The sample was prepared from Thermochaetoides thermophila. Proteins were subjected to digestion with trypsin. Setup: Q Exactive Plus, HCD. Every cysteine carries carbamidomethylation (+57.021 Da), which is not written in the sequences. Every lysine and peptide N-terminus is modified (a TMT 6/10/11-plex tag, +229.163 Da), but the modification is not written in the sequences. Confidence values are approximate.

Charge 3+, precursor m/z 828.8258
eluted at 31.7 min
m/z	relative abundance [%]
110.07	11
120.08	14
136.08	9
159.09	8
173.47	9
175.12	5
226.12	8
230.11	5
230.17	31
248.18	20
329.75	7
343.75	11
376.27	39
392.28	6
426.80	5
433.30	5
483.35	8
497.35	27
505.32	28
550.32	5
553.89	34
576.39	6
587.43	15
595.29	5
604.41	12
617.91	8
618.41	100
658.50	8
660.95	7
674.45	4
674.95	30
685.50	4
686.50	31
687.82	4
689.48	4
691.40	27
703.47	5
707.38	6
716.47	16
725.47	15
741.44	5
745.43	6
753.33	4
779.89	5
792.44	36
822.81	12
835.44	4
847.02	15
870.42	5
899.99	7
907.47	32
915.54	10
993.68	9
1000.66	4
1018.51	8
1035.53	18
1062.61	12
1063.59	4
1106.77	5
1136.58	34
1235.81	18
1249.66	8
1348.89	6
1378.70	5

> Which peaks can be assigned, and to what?
imm. W	159.09
int. TQ	230.11
tag ion	230.17
b2²⁺	343.75
y1	376.27
b3²⁺	392.28
b5²⁺	497.35
y2	505.32
int. PPLLE	550.32
b6²⁺	553.89
b1	587.43
b7²⁺	618.41
a2	658.50
b8²⁺	674.95
b2	686.50
y3	691.40
b9-H2O²⁺	716.47
b9²⁺	725.47
y4	792.44
b11²⁺	847.02
y13²⁺	899.99
y5	907.47
b5	993.68
y6-NH3	1018.51
y6	1035.53
b6	1106.77
y7	1136.58
b7	1235.81
y8	1249.66
b8	1348.89
y9	1378.70

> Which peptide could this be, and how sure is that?
KVPPLLEITQDTWEK (firm)

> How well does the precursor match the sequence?
Calculation gives m/z 828.8275, hence an error of -2.1 ppm.